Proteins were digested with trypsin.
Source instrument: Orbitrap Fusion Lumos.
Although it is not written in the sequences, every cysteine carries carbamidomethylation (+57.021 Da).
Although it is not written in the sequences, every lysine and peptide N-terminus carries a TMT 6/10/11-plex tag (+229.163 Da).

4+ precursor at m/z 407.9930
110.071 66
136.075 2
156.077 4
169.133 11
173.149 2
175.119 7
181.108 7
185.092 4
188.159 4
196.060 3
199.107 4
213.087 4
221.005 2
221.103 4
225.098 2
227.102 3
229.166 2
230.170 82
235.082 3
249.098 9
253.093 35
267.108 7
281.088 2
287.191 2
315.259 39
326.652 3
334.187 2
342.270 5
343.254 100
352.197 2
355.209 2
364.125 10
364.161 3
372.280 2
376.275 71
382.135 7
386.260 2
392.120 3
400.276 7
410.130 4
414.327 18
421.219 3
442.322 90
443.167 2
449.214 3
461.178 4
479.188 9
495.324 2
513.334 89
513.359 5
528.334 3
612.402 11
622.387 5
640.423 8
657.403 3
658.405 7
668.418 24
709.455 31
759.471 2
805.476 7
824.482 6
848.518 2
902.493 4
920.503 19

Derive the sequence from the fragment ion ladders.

The precursor ion (m/z 407.9930, charge 4+) has a neutral mass of 1627.943 Da.

y ions read from the C-terminal end; the starting point is water plus a proton (19.018):
y1 376.275: +357.257 = K(+229.16)
y2 513.334: +137.059 = H
y3 612.402: +99.068 = V
y4 709.455: +97.053 = P
y5 824.482: +115.027 = D
Spacing between the final y ion and MH+: 804.47 = a gap (residues unknown)

b series, reading in from the N-terminus, initial value a proton (1.007):
b1 343.254: +342.247 = L/I with the terminal +229.16
b2 442.322: +99.068 = V
b4 668.418: +226.096 = possibly E + P
b5 805.476: +137.058 = H
b6 920.503: +115.027 = D

What the steps support is LV(226.096 Da)HDPVHK; they leave the rest open. Read L as L or I.

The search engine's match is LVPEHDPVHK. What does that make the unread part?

226.096 Da is PE, whose residues add up to 226.095.
Whole peptide: calculated 1627.945 Da, measured 1627.943.

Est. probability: 0.99
Fragment ions:
| m/z | ion |
|---|---|
| 376.275 | y1 |
| 513.334 | y2 |
| 612.402 | y3 |
| 709.455 | y4 |
| 824.482 | y5 |
| 343.254 | b1 |
| 442.322 | b2 |
| 668.418 | b4 |
| 805.476 | b5 |
| 920.503 | b6 |
| 495.324 | y2-H2O |
| 902.493 | b6-H2O |
| 315.259 | a1 |
| 414.327 | a2 |
| 640.423 | a4 |
| 185.092 | internal DP-CO |
| 199.107 | internal PE-CO |
| 213.087 | internal DP |
| 225.098 | internal HD-CO |
| 227.102 | internal PE |
| 249.098 | internal EH-H2O |
| 253.093 | internal HD |
| 267.108 | internal EH |
| 334.187 | internal PVH |
| 364.125 | internal EHD-H2O |
| 364.161 | internal PEH |
| 382.135 | internal EHD |
| 449.214 | internal HDPV |
| 479.188 | internal PEHD |
| 110.071 | imm. H |
| 230.170 | cleaved tag |